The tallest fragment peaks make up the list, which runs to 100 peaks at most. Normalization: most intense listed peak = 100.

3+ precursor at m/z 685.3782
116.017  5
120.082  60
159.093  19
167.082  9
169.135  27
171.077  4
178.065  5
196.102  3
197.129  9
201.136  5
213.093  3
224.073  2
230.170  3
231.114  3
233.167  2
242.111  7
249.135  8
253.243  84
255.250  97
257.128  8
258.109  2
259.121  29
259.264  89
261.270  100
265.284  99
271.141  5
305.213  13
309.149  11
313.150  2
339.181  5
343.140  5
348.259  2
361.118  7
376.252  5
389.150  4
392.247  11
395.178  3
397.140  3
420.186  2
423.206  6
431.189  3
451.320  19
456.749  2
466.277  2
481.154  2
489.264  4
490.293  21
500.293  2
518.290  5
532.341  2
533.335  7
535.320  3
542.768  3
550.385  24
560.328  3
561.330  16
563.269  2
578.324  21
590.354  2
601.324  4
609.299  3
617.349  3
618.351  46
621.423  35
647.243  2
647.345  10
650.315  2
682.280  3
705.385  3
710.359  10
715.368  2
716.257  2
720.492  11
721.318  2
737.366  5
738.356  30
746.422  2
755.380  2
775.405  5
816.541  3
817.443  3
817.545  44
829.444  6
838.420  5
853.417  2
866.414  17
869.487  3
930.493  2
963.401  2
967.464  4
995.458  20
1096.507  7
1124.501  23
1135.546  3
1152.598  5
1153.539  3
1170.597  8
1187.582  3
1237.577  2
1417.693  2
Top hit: [+304.2071]-SWC[+57.0215]QEELPVAVK[+304.2071]
Assignment confidence: 99%
Modifications: a TMTpro tag on the N-terminus, carbamidomethylation on C3 and a TMTpro tag on K12
Monoisotopic mass: 2053.1163 Da
Error: -1.7 ppm
Share of listed intensity explained: 25%
Bonds covered: 11 of 11
Ions assigned: y1 = 451.32, y2 = 550.39, y3 = 621.42, y4 = 720.49, y5 = 817.55, b1 = 392.25, b2 = 578.32, b3 = 738.36, b4 = 866.41, b5 = 995.46, b6 = 1124.50, b7 = 1237.58, a3 = 710.36, a4 = 838.42, a5 = 967.46, a6 = 1096.51, immonium W = 159.09, cleaved tag = 305.21

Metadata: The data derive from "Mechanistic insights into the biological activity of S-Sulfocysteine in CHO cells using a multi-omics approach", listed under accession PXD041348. The sample was obtained from Cricetulus griseus. Sample conditions: run type: fraction series; strain: CHO-K1 GS; material: cells; extract: tryptic peptides, high pH reversed-phase fraction; fraction: fraction 3. The digest was prepared with trypsin. What were the spectra measured on? timsTOF Pro.